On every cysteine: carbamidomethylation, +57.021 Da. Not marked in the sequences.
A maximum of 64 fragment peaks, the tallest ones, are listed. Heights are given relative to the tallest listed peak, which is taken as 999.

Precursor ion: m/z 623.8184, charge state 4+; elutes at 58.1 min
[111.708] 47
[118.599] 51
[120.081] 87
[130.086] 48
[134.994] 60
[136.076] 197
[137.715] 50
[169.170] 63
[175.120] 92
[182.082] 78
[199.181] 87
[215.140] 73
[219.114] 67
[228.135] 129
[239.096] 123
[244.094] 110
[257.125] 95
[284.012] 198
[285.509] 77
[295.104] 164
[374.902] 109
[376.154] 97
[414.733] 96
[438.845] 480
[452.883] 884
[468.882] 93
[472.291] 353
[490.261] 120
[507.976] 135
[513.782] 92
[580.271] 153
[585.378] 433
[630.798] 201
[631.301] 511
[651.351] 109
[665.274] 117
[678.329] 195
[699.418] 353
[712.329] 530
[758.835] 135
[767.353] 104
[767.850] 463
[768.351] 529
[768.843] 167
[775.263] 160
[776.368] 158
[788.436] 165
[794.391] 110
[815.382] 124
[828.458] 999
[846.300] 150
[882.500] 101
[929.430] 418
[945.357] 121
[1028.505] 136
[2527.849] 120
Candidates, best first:
  RTTIINEIQYTMVNHGMSIDR [near certain]
Molecular formula: C105H174N32O34S2
Calculated mass: 2491.2312 Da
Matched intensity: 54%
Bonds covered: 14 of 20
Protein match: DNA-directed RNA polymerase III subunit RPC1 (POLR3A, O14802)
Position in protein: 1264-1284
Stretches of unproven order: R1-I4, G16-M17, S18-D20
Marked peaks:
[111.708] 47 unknown
[118.599] 51 unknown
[120.081] 87 unknown
[130.086] 48 unknown
[134.994] 60 unknown
[136.076] 197 Y immonium
[137.715] 50 unknown
[169.170] 63 unknown
[175.120] 92 y(1)
[182.082] 78 unknown
[199.181] 87 unknown
[215.140] 73 TI internal
[219.114] 67 unknown
[228.135] 129 b(4)-NH3^2
[239.096] 123 unknown
[244.094] 110 NE internal
[257.125] 95 unknown
[284.012] 198 unknown
[285.509] 77 unknown
[295.104] 164 unknown
[374.902] 109 unknown
[376.154] 97 unknown
[414.733] 96 b(7)^2
[438.845] 480 unknown
[452.883] 884 unknown
[468.882] 93 unknown
[472.291] 353 b(4)
[490.261] 120 y(4)
[507.976] 135 unknown
[513.782] 92 unknown
[580.271] 153 y(10)^2
[585.378] 433 b(5)
[630.798] 201 y(11)^2
[631.301] 511 unknown
[651.351] 109 unknown
[665.274] 117 unknown
[678.329] 195 y(6)
[699.418] 353 b(6)
[712.329] 530 y(12)^2
[758.835] 135 unknown
[767.353] 104 y(13)-H2O^2
[767.850] 463 y(13)-NH3^2
[768.351] 529 y(13)-NH3^2 iso1
[768.843] 167 unknown
[775.263] 160 unknown
[776.368] 158 y(13)^2
[788.436] 165 unknown
[794.391] 110 unknown
[815.382] 124 y(7)
[828.458] 999 b(7)
[846.300] 150 unknown
[882.500] 101 unknown
[929.430] 418 y(8)
[945.357] 121 unknown
[1028.505] 136 y(9)
[2527.849] 120 unknown

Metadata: Sample origin: Homo sapiens. Peptide fragmentation: HCD.